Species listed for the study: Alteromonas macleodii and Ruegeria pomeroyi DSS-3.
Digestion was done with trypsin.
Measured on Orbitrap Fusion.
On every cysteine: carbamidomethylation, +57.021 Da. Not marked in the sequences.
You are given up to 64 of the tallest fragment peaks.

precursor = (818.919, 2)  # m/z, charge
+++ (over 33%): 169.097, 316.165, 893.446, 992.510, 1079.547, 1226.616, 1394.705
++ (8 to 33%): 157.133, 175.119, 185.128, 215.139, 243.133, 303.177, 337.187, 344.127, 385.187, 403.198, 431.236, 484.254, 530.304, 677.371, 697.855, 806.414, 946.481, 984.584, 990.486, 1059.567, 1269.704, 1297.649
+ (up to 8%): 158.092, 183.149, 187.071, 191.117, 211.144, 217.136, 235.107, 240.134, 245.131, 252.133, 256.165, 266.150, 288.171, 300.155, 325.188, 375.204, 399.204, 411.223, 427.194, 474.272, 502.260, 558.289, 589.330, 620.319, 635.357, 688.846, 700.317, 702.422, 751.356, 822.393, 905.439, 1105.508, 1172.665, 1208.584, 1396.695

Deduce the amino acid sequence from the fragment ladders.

The precursor m/z of 818.919 at charge 2+ translates to a neutral mass of 1635.823 Da.

y series, C-terminal end first, starting from the mass of water plus a proton (19.018):
y1 175.119: +156.101 = R
y 303.177: +128.058 = a gap that could be Q, or A + G
y 431.236: +128.059 = Q
y 530.304: +99.068 = V
y 677.371: +147.067 = F
y 806.414: +129.043 = E
y 893.446: +87.032 = S
y 992.510: +99.064 = V
y 1079.547: +87.037 = S
y 1226.616: +147.069 = F
y 1297.649: +71.033 = A
y 1394.705: +97.056 = P
Interval from the last y ion to the full peptide (MH+): 242.13 = a gap that could be E + L/I, or K + N

With a proton (1.007) as the starting point, the b ladder from the N-terminus reads:
b2 243.133: +242.126 = a gap that could be E + L/I, or K + N
b4 411.223: +168.090 = a gap that could be A + P
b5 558.289: +147.066 = F

These singly charged ions give only part of the sequence: [242.126]PAFSVSEFVQ[128.058]R.

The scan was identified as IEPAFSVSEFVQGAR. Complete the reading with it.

IE weighs 242.127, for the gap of 242.126.
GA weighs 128.059, for the gap of 128.058.
Calculated mass 1635.826 Da; observed 1635.823 Da.

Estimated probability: 99%
Peak identities:
158.092: y(1)-NH3
169.097: int(PA)
175.119: y(1)
215.139: a(2)
235.107: int(FS)
243.133: b(2)
303.177: y(3)
316.165: int(PAF)
375.204: int(FVQ)
403.198: int(PAFS)
411.223: b(4)
431.236: y(4)
530.304: y(5)
558.289: b(5)
677.371: y(6)
688.846: y(13)-H2O 2+
697.855: y(13) 2+
806.414: y(7)
893.446: y(8)
992.510: y(9)
1079.547: y(10)
1226.616: y(11)
1297.649: y(12)
1394.705: y(13)
Probably mixed in: ACGGSATLAPMDITDPAAMATLCR (3+), giving y(5) 620.319, y(6) 751.356, y(7) 822.393, y(9) 990.486, y(10) 1105.508